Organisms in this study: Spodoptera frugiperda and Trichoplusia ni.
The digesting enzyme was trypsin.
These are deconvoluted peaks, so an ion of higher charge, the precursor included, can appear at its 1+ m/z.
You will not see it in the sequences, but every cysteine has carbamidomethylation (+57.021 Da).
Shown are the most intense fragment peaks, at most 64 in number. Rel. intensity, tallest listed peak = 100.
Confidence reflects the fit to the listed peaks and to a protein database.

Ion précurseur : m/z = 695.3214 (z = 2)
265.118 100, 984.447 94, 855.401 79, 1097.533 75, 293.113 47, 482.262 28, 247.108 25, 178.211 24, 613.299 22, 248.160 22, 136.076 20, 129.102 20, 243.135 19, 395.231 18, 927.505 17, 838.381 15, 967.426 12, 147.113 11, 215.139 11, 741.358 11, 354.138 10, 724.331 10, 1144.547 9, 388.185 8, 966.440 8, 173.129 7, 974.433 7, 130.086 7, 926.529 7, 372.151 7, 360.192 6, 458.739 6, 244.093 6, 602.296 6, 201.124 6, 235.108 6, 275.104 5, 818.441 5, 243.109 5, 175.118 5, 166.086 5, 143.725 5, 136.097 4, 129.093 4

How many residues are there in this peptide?
Peptide length = 11 residues.

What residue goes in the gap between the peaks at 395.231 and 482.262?
The spacing of 87.031 matches serine (S), whose residue mass is 87.032.

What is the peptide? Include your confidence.
EYLENQMSFTK
Conf.: 99%

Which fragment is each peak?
[(129.102, "y1-H2O+"), (130.086, "y1-NH3+"), (136.076, "immonium Y"), (147.113, "y1+"), (215.139, "internal LE-CO"), (235.108, "internal SF"), (243.109, "internal NQ"), (243.135, "internal LE"), (244.093, "internal EN"), (248.160, "y2+"), (265.118, "a2+"), (275.104, "b2-H2O+"), (293.113, "b2+"), (354.138, "internal ENQ-H2O"), (372.151, "internal ENQ"), (388.185, "b3-H2O+"), (395.231, "y3+"), (482.262, "y4+"), (613.299, "y5+"), (724.331, "y6-NH3+"), (741.358, "y6+"), (838.381, "y7-NH3+"), (855.401, "y7+"), (966.440, "y8-H2O+"), (967.426, "y8-NH3+"), (984.447, "y8+"), (1097.533, "y9+")]